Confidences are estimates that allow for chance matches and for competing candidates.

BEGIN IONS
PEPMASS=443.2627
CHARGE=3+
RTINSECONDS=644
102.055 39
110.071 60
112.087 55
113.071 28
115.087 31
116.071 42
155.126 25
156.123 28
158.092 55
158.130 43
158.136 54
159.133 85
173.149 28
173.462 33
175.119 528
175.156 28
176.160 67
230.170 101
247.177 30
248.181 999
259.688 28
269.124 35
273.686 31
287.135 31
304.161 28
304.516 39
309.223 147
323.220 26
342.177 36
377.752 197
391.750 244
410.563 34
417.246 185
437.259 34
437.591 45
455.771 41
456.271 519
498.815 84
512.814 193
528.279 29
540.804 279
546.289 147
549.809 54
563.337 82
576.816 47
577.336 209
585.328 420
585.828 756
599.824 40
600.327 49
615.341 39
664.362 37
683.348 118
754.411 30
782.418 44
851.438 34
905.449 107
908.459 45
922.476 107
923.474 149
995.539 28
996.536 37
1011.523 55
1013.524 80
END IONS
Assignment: [TMT6plex]-TGAIIPELER, strong, 90%
Mods: a TMT 6/10/11-plex tag on the N-terminus; Molecular formula: C56[13C]4H103N14[15N]O18; Theoretical neutral mass: 1326.7710 Da; Matched intensity: 17%; Protein's organism: Homo sapiens; Measured neutral mass: 1326.766 Da; Residues whose order the peaks leave open: T1-P6
Peak identities: 175.119 [y1], 417.246 [y3], 546.289 [y4], 230.170 [tag ion], 158.092 [y1-NH3], 112.087 [R-NH3 immonium], 437.591 [p-NH3(3+)], 102.055 [E immonium], 437.259 [p-H2O(3+)], 287.135 [y2-NH3], 528.279 [y4-H2O], 304.161 [y2]

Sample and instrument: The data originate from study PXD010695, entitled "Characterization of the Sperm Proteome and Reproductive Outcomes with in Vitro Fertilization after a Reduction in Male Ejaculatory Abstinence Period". The sample derives from Homo sapiens. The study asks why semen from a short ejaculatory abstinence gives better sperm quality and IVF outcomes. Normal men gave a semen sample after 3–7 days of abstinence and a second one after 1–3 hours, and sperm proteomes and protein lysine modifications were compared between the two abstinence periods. Experimental condition: material: sperm from semen; clinical group: normal. Enzymatic digestion was performed using trypsin. The instrument was Orbitrap Fusion, and the fragmentation method was HCD.